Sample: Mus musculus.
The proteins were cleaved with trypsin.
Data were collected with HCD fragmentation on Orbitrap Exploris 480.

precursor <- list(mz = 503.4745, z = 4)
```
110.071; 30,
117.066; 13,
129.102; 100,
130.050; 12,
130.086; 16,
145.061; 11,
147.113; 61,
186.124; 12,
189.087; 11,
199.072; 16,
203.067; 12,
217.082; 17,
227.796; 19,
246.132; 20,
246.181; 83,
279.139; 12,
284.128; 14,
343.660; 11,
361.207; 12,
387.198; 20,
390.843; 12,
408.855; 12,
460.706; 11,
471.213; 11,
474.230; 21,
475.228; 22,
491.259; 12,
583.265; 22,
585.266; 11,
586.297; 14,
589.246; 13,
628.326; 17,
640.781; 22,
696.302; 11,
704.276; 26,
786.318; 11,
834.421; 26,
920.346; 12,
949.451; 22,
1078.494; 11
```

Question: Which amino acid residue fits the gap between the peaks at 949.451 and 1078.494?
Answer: The distance between the peaks is 129.043, which fits the residue mass of glutamate (E), 129.043.

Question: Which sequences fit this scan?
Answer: SGKNSQEDSEDSEEKDVK
Confidence: 99%

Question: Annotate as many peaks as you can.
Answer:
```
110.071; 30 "?",
117.066; 13 "a_2",
129.102; 100 "y_1-H2O",
130.050; 12 "?",
130.086; 16 "y_1-NH3",
145.061; 11 "b_2",
147.113; 61 "y_1",
186.124; 12 "GK internal",
189.087; 11 "SE-CO internal",
199.072; 16 "SE-H2O internal",
203.067; 12 "DS internal",
217.082; 17 "SE internal",
227.796; 19 "?",
246.132; 20 "?",
246.181; 83 "y_2",
279.139; 12 "?",
284.128; 14 "?",
343.660; 11 "?",
361.207; 12 "y_3",
387.198; 20 "b_4",
390.843; 12 "?",
408.855; 12 "?",
460.706; 11 "?",
471.213; 11 "?",
474.230; 21 "b_5",
475.228; 22 "y_8++",
491.259; 12 "?",
583.265; 22 "y_10++",
585.266; 11 "b_6-NH3",
586.297; 14 "?",
589.246; 13 "b_16+++",
628.326; 17 "?",
640.781; 22 "y_11++",
696.302; 11 "y_12-H2O++",
704.276; 26 "?",
786.318; 11 "?",
834.421; 26 "y_7",
920.346; 12 "?",
949.451; 22 "y_8",
1078.494; 11 "y_9"
```

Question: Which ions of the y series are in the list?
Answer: y1, y2, y3, y7, y8, y9, y10 and y11.